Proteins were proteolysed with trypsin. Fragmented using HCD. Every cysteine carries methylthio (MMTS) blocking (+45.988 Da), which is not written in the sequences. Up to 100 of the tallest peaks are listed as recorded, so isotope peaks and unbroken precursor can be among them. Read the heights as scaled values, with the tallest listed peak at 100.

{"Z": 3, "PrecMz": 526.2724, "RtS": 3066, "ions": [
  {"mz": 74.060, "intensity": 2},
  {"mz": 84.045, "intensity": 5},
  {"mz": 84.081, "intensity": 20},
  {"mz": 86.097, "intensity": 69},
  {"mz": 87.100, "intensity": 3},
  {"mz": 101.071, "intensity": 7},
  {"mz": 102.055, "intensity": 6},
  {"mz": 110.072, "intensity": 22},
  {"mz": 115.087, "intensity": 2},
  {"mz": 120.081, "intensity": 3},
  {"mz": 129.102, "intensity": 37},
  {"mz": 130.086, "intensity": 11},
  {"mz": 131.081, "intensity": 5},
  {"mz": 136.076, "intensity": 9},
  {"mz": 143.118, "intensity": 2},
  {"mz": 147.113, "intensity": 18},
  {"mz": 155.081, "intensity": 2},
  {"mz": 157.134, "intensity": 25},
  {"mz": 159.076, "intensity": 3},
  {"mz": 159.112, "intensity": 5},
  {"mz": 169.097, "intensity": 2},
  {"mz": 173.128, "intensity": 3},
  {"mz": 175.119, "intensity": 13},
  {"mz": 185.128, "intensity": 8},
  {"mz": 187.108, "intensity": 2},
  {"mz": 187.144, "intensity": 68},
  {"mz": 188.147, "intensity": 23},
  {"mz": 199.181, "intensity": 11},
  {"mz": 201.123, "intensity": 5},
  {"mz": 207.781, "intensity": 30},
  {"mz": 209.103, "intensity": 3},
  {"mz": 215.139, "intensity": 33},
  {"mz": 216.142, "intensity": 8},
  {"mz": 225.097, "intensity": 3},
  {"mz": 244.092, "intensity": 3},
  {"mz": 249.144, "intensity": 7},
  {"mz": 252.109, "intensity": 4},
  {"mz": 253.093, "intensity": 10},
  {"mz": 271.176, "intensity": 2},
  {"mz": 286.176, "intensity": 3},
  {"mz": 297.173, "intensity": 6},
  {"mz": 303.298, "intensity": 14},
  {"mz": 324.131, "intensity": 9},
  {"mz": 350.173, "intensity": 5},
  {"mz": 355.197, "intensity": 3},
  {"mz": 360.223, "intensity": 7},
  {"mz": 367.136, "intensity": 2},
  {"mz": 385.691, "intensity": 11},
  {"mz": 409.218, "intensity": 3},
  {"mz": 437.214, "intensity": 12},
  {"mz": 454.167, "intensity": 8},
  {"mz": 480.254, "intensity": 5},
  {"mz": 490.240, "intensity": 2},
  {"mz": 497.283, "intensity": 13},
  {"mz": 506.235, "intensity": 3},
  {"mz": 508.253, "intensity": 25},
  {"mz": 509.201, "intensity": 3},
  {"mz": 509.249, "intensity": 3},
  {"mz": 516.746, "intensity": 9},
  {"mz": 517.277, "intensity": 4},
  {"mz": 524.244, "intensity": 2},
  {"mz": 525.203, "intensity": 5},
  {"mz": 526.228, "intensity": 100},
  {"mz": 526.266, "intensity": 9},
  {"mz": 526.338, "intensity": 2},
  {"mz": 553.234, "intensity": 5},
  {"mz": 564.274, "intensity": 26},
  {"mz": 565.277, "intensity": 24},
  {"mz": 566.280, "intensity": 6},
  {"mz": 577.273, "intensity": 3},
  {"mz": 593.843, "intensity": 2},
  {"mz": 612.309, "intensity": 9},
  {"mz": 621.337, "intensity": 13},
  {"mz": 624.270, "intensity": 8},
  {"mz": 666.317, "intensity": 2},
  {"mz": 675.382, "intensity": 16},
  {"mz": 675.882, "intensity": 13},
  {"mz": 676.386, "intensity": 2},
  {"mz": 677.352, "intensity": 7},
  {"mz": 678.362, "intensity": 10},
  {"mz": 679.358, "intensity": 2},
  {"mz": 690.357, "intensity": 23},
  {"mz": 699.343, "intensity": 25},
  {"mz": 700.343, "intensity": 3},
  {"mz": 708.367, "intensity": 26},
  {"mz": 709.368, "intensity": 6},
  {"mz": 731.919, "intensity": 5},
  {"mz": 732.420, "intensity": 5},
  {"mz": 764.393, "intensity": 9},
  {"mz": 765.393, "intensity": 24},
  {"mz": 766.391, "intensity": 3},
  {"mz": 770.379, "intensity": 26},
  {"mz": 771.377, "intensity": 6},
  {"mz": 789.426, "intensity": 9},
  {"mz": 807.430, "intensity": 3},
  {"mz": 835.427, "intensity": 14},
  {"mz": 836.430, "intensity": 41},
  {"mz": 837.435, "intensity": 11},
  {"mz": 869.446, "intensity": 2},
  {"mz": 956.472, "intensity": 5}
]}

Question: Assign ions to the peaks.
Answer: 74.060 [y1²⁺], 84.081 [K-NH3 immonium], 86.097 [L/I immonium], 87.100 [L/I immonium iso1], 110.072 [H immonium], 129.102 [y1-H2O], 130.086 [y1-NH3], 131.081 [internal AS-CO], 147.113 [y1], 157.134 [a2], 159.076 [internal AS], 159.112 [internal SV-CO], 169.097 [internal SV-H2O], 173.128 [internal IS-CO], 185.128 [b2], 187.108 [internal SV], 201.123 [internal IS], 209.103 [internal HA], 225.097 [internal DH-CO], 249.144 [y4²⁺], 252.109 [internal HN], 253.093 [internal DH], 324.131 [internal DHA], 350.173 [y6²⁺], 360.223 [y3], 367.136 [internal DHN], 385.691 [y7²⁺], 409.218 [a4], 437.214 [b4], 454.167 [internal SDHN], 480.254 [y4-NH3], 490.240 [b5-H2O], 497.283 [y4], 508.253 [b5], 612.309 [y5], 621.337 [b6], 666.317 [b13²⁺], 690.357 [b7-H2O], 699.343 [y6], 700.343 [y6 iso1], 708.367 [b7], 709.368 [b7 iso1], 770.379 [y7], 771.377 [y7 iso1], 789.426 [b8-H2O], 807.430 [b8], 869.446 [y8], 956.472 [y9]

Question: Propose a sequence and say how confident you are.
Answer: ALDHAISVASDHNVK [99%]

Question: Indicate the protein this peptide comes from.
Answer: PAX3- and PAX7-binding protein 1 (Paxbp1, P58501), residues 896 to 910.

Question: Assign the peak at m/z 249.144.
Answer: The peak at m/z 249.144 is y4²⁺: the last 4 residues (HNVK), charge 2+.

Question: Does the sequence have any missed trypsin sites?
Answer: Missed cleavages: none.